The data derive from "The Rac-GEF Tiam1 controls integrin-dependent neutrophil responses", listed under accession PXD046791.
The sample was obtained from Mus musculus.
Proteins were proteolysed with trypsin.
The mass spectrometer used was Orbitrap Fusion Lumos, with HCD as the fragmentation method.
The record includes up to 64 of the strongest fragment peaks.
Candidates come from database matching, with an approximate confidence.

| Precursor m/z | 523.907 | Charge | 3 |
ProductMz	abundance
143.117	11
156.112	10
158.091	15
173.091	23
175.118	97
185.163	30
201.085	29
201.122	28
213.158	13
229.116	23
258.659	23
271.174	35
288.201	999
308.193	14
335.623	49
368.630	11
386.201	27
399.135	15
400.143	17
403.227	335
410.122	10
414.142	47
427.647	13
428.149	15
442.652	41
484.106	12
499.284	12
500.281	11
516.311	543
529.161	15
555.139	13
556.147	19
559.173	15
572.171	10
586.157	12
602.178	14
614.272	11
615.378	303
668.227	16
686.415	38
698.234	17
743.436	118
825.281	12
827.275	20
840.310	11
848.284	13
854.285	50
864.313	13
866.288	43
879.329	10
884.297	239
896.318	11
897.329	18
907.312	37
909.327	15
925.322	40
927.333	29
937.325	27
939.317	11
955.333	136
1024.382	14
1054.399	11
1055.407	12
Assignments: 175.118 = y1 +R; 288.201 = y2 +I; 403.227 = y3 +D; 516.311 = y4 +L; 258.659 = y4++; 615.378 = y5 +V; 308.193 = y5++; 686.415 = y6 +A; 743.436 = y7 +G; 201.085 = b2 +AE; 827.275 = b7; 884.297 = b8 +G; 955.333 = b9 +A; 1054.399 = b10 +V; 158.091 = y1-NH3; 271.174 = y2-NH3; 386.201 = y3-NH3; 499.284 = y4-NH3; 866.288 = b8-H2O; 937.325 = b9-H2O; 173.091 = a2; 927.333 = a9; 185.163 = VL-CO internal; 201.122 = IS internal; 213.158 = VL internal; 229.116 = LD internal; 484.106 = MLE(+52.91)G internal; 1055.407 = b10 iso1
Suggested sequence: AEISMLEGAVLDIR, carrying an iron(III) ion in place of three protons (+52.911 Da) at an undetermined site
How sure: strong
Protein: Glutathione S-transferase class-mu 26 kDa isozyme (P08515)
Protein's organism: Schistosoma japonicum